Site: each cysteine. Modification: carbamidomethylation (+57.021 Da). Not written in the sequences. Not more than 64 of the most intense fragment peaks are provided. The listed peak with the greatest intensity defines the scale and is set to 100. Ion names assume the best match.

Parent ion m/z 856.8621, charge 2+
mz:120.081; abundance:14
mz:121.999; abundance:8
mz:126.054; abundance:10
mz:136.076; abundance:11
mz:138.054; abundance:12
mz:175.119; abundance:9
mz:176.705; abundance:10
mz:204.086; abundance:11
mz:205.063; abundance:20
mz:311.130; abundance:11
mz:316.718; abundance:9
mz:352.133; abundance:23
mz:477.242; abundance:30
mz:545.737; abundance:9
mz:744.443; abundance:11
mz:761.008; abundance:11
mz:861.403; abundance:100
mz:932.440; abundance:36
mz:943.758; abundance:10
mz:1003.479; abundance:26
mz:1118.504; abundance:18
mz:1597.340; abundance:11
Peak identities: none made
Top hit: unidentified
Neutral mass: 1711.710 Da

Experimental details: Cleavage enzyme: trypsin. Precursors were fragmented using HCD; instrument: Q Exactive.